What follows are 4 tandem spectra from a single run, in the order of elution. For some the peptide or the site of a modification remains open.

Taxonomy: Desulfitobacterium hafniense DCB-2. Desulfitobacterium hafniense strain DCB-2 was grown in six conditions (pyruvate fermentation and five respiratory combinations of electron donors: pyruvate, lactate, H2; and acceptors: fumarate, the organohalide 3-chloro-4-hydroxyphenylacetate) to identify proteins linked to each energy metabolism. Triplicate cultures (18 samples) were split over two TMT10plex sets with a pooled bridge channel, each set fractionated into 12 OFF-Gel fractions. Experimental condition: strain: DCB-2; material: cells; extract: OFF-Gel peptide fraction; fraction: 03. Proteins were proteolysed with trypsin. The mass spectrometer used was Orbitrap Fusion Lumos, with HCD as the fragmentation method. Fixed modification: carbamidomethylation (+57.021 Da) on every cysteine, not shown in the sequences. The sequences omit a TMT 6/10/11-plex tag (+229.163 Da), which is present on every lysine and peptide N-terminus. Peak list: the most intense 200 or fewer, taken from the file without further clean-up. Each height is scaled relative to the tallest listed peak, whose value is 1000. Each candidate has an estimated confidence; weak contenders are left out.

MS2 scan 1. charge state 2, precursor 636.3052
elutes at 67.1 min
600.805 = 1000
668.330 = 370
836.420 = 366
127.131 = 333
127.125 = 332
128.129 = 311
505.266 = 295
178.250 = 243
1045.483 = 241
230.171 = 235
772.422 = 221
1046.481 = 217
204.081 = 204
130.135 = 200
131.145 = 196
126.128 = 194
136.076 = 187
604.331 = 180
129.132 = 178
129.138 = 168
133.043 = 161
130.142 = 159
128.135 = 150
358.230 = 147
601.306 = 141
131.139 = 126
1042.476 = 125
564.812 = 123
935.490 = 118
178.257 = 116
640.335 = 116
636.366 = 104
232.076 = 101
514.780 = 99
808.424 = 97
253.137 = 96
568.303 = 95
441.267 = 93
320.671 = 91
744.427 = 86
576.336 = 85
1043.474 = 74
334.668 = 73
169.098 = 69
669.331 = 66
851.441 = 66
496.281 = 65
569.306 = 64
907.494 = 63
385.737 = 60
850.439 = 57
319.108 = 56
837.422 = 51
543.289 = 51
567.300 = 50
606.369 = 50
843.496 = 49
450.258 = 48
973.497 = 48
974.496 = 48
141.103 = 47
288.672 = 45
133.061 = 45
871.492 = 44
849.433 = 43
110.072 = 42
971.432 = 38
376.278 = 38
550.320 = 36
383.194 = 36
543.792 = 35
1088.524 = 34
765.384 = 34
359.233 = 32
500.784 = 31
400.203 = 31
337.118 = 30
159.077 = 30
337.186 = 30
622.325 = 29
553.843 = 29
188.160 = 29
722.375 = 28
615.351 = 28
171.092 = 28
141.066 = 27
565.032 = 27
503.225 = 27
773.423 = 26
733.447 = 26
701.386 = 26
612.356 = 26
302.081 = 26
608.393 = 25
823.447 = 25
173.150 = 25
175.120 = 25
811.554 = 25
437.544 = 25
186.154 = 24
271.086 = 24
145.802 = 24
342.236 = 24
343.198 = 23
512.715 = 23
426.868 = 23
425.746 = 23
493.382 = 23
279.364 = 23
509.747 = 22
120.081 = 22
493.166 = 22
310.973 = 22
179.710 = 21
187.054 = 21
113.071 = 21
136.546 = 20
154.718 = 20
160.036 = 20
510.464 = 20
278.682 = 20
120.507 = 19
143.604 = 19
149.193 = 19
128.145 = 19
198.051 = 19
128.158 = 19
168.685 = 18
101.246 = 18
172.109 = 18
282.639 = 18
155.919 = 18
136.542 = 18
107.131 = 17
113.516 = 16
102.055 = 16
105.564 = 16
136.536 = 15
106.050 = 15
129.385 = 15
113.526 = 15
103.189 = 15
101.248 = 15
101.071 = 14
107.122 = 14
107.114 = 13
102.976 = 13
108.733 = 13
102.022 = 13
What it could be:
1) QM[Oxidation]YPAVCAS (99%)
Chemical formula: C51[13C]4H87N12[15N]O17S2 | Cleavage: one end was not made by the enzyme
Ion assignments: imm Q (101.071), y1 (106.050), reporter ion (126.128), reporter ion (127.125), reporter ion (127.131), reporter ion (128.129), reporter ion (128.135), reporter ion (129.132), reporter ion (129.138), reporter ion (130.135), reporter ion (130.142), reporter ion (131.139), reporter ion (131.145), imm C(cam) (133.043), imm Y (136.076), y2-H2O (159.077), intact tag (230.171), y3-H2O (319.108), y3 (337.118), b1 (358.230), b1 iso1 (359.233), b2-CH4SO (441.267), b2 (505.266), b3-CH4SO (604.331), a3 (640.335), b3 (668.330), b3 iso1 (669.331), b4-CH4SO (701.386), b4 (765.384), b5-CH4SO (772.422), b5-CH4SO iso1 (773.423), a5 (808.424), b5 (836.420), b5 iso1 (837.422), b6-CH4SO (871.492), a6 (907.494), b6 (935.490)

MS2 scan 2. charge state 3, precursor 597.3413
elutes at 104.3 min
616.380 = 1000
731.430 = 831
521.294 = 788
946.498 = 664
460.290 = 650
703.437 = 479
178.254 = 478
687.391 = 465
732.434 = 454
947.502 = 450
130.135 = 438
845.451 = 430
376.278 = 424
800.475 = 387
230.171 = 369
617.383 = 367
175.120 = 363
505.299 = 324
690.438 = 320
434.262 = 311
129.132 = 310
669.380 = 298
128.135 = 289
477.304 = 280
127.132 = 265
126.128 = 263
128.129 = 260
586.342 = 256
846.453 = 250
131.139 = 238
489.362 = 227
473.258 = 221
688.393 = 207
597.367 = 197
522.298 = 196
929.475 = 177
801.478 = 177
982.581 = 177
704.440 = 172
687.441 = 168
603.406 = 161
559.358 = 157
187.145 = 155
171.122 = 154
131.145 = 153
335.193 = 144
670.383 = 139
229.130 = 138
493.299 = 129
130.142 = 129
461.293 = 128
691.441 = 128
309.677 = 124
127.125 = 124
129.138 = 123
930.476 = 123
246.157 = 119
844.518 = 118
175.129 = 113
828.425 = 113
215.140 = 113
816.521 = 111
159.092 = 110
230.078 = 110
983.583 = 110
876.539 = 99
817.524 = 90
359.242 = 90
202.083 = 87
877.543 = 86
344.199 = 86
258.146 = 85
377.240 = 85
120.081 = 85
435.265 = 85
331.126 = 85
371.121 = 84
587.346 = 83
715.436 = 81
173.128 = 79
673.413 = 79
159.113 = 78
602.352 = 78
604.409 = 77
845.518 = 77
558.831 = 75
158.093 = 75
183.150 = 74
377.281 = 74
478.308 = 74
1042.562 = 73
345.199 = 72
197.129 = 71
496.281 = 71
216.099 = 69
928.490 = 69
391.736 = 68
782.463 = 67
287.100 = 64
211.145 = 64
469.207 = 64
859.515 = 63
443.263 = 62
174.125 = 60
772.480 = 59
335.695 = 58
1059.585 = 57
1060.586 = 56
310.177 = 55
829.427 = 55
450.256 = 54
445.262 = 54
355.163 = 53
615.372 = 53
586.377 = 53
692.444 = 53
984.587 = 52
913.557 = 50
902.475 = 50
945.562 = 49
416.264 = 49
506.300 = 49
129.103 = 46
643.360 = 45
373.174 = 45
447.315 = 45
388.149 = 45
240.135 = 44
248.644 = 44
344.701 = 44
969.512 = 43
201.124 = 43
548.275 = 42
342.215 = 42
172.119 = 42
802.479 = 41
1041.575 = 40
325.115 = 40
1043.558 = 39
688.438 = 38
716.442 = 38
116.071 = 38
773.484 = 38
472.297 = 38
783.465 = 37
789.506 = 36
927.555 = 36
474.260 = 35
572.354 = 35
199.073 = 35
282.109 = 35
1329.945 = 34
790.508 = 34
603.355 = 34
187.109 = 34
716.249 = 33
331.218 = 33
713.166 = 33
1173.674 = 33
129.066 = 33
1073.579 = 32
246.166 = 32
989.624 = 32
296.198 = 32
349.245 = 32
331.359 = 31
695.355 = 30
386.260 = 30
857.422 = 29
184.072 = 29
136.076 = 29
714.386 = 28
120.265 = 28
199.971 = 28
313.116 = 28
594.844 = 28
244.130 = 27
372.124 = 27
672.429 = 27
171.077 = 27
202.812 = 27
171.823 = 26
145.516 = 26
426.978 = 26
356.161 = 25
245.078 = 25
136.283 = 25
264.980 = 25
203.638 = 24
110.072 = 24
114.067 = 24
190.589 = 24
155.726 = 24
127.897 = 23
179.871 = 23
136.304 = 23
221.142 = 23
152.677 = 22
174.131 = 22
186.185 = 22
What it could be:
1) FGAP[Oxidation]LITNDGVTIAR (70%)
2) none of these (30%)
Ion assignments: imm F (120.081), reporter ion (126.128), reporter ion (127.125), reporter ion (127.132), reporter ion (128.129), reporter ion (128.135), int GA (129.066), reporter ion (129.132), reporter ion (129.138), reporter ion (130.135), reporter ion (130.142), reporter ion (131.139), reporter ion (131.145), y1-NH3 (158.093), int VT-CO (173.128), int VT-CO iso1 (174.131), y1 (175.120), int IT-CO (187.145), int IT-H2O (197.129), int VT (201.124), int ND-CO (202.083), int IT (215.140), int TN (216.099), y2-NH3 (229.130), int ND (230.078), intact tag (230.171), int GVT-H2O (240.135), y2 (246.157), int GVT (258.146), int NDG (287.100), int TND-H2O (313.116), int TND (331.126), y3-NH3 (342.215), a1 (349.245), y3 (359.242), int DGVT (373.174), b1 (377.240), int TNDG (388.149), b2 (434.262), b2 iso1 (435.265), y4-NH3 (443.263), y4 (460.290), y4 iso1 (461.293), a3 (477.304), a3 iso1 (478.308), b3 (505.299), b3 iso1 (506.300), y10-H2O++ (521.294), y5 (559.358), y6 (616.380), y6 iso1 (617.383), y12++ (643.360), a5 (703.437), a5 iso1 (704.440), y7-NH3 (714.386), b5 (731.430), b5 iso1 (732.434), a6 (816.521), a6 iso1 (817.524), y8-NH3 (828.425), y8-NH3 iso1 (829.427), b6 (844.518), y8 (845.451), b6 iso1 (845.518), y8 iso1 (846.453), b7-H2O (927.555), y9-H2O (928.490), y9-NH3 (929.475), y9-NH3 iso1 (930.476), b7 (945.562), y9 (946.498), y9 iso1 (947.502), y10-H2O (1041.575), y10 (1059.585), y10 iso1 (1060.586)

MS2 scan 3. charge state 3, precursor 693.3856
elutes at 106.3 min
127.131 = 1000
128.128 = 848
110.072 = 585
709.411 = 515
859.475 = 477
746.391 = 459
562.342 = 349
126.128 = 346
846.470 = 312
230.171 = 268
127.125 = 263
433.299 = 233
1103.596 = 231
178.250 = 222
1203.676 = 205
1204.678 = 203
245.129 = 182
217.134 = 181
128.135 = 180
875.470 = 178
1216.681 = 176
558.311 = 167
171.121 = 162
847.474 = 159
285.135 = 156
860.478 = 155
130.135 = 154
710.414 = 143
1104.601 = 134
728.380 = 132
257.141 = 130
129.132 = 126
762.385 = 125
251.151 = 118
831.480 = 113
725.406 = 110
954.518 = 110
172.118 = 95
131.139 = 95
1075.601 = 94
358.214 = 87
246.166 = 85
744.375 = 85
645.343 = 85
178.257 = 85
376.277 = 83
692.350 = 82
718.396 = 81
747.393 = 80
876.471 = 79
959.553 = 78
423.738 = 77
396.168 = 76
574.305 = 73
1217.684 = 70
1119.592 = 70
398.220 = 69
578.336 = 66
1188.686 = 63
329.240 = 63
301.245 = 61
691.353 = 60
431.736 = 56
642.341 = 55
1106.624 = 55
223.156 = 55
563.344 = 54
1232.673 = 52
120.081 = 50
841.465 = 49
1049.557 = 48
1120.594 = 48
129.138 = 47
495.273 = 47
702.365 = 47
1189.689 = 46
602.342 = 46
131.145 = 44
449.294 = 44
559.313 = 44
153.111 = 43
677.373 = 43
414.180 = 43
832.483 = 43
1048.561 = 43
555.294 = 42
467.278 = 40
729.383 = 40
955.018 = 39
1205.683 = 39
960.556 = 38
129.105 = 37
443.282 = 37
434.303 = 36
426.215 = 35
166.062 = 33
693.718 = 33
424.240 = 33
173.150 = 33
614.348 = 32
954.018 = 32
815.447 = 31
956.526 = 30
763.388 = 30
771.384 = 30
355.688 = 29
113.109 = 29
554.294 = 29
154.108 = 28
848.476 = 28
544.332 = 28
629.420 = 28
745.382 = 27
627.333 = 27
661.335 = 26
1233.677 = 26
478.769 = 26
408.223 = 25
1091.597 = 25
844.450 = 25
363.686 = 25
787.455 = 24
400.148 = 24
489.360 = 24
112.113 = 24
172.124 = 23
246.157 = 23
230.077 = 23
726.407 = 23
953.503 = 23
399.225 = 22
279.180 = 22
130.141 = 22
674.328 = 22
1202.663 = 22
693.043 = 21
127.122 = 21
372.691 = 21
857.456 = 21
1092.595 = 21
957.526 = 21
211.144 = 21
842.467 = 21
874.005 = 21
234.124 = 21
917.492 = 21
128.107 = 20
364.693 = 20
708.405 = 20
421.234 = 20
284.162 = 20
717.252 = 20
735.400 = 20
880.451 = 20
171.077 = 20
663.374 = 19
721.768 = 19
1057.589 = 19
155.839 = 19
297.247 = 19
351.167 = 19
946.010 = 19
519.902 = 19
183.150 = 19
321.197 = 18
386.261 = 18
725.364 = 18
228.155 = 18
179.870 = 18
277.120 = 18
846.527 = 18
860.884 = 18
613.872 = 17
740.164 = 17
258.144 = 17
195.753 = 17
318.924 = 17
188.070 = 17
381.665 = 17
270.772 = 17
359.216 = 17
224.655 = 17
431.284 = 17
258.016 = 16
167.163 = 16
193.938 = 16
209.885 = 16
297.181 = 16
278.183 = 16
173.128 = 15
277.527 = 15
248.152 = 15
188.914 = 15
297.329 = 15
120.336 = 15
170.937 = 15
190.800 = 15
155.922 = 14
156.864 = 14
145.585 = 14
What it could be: not identified

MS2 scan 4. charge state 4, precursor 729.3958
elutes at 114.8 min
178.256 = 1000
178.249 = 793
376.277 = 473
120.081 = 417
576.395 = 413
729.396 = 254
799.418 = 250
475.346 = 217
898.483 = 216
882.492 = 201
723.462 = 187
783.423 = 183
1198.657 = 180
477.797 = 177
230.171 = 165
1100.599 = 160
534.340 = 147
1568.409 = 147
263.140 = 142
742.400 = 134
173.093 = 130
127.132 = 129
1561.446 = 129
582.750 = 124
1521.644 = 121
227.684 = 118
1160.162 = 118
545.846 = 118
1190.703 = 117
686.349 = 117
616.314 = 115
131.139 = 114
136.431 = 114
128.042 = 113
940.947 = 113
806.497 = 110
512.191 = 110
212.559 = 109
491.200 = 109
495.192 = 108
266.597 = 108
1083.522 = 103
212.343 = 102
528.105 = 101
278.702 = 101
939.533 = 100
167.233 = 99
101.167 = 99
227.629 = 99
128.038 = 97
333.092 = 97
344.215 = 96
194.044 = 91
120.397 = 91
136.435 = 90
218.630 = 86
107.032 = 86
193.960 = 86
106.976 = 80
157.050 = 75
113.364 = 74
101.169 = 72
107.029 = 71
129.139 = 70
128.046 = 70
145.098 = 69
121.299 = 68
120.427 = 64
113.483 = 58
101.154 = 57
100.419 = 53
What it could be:
1) NPP[Oxidation]STGVFALESVTATSADTFTVK (15%)
2) NP[Oxidation]PSTGVFALESVTATSADTFTVK (15%)
3) none of these (70%)
Positional isomers that this scan does not fully resolve.
Ion assignments for the first candidate: imm F (120.081), reporter ion (127.132), reporter ion (129.139), reporter ion (131.139), intact tag (230.171), b1 (344.215), y1 (376.277), y2 (475.346), y3 (576.395), y4 (723.462), parent++++ (729.396), b5 (742.400), b6 (799.418), y5-H2O (806.497), b7 (898.483), y6 (939.533), y9 (1198.657)